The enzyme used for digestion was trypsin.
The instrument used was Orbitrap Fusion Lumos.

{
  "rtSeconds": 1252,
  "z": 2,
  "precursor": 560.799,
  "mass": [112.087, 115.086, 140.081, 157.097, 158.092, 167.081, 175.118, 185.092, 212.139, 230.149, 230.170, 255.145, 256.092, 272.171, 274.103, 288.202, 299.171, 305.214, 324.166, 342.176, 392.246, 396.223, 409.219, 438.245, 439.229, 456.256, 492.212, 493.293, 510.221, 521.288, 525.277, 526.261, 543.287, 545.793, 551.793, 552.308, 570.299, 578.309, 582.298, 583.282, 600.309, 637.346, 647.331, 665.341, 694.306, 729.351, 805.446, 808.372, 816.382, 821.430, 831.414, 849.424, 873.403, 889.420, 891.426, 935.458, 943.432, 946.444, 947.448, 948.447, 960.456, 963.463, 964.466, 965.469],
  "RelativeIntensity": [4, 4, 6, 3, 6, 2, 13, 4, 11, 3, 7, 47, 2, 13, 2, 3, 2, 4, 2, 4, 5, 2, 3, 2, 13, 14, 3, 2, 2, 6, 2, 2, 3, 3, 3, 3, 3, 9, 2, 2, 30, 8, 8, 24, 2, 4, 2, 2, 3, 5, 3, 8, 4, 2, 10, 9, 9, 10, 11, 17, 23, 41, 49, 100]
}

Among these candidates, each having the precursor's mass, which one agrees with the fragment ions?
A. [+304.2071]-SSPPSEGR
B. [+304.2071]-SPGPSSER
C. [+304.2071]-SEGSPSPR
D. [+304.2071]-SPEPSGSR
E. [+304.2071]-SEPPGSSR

Pick C, [+304.2071]-SEGSPSPR.

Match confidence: 99%
Peak annotations: y1 175.118, y2 272.171, y4 456.256, y5 543.287, y6 600.309, y7 729.351, b1 392.246, b2 521.288, b3 578.309, b4 665.341, b6 849.424, y1-NH3 158.092, y2-NH3 255.145, y3-NH3 342.176, y4-H2O 438.245, y4-NH3 439.229, y5-H2O 525.277, y5-NH3 526.261, y6-H2O 582.298, y6-NH3 583.282, b4-H2O 647.331, b6-H2O 831.414, a2 493.293, a4 637.346, a6 821.430, precursor-H2O++ 551.793, int. EGS-H2O 256.092, int. EGS 274.103, immonium R-NH3 112.087, tag ion 305.214